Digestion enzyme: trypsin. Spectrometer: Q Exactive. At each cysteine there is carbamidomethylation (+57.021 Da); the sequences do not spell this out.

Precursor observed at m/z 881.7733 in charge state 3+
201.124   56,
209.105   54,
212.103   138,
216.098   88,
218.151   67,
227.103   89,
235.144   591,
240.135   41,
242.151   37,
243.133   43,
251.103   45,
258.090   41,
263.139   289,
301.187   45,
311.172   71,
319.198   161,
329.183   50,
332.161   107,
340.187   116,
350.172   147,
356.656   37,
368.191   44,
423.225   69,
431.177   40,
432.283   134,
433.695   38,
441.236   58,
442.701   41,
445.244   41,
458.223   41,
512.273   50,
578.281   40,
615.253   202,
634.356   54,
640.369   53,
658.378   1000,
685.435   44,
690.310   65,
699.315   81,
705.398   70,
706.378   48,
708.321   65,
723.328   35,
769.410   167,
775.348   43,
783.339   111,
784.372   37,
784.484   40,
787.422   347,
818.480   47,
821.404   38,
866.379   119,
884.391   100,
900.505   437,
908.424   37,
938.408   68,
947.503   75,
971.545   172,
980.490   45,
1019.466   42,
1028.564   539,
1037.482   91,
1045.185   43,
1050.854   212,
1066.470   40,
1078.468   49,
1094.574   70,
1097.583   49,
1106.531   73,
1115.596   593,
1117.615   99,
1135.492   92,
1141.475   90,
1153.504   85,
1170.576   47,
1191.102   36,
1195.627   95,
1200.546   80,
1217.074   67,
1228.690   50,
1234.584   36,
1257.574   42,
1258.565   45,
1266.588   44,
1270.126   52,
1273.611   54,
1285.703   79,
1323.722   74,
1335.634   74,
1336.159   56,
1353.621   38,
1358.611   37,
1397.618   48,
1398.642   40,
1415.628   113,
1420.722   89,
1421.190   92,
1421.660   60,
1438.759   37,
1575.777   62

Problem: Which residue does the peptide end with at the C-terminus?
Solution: Lysine, K.

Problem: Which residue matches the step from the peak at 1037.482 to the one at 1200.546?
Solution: The residue mass of tyrosine (Y) is 163.063, which matches the gap of 163.064.

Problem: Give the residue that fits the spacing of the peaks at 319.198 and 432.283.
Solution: Gap of 113.085 observed, consistent with residue mass 113.084 for leucine or isoleucine (L/I).

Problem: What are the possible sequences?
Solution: VYSLDDKSEYGTGLSGALEPELTAK
Estimated confidence: almost certain, 99%

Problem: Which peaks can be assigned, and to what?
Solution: y2-NH3 at 201.12, internal-GTG at 216.10, y2 at 218.15, internal-EP at 227.10, a2 at 235.14, internal-GAL at 242.15, internal-LE at 243.13, internal-YS at 251.10, b2 at 263.14, y3-H2O at 301.19, y3 at 319.20, internal-GTGL at 329.18, b3-H2O at 332.16, internal-LEP at 340.19, b3 at 350.17, internal-SLDD at 431.18, y4 at 432.28, internal-PELT at 441.24, b4-H2O at 445.24, internal-PELTA at 512.27, b5 at 578.28, y13-H2O²⁺ at 634.36, y6-H2O at 640.37, y6 at 658.38, b13-H2O²⁺ at 699.32, b13²⁺ at 708.32, y7-H2O at 769.41, y7 at 787.42, b7 at 821.40, y8 at 900.51, y9 at 971.55, b9-H2O at 1019.47, y10 at 1028.56, b9 at 1037.48, y11-H2O at 1097.58, b21²⁺ at 1106.53, y11 at 1115.60, y23²⁺ at 1191.10, b10 at 1200.55, y12 at 1228.69, b11 at 1257.57, y13 at 1285.70, b12 at 1358.61, b13-H2O at 1397.62, b13 at 1415.63

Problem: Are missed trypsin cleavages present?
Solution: 1, after K7.

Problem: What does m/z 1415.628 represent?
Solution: mz=1415.628; ion=b13; description=the first 13 residues (VYSLDDKSEYGTG), charge 1+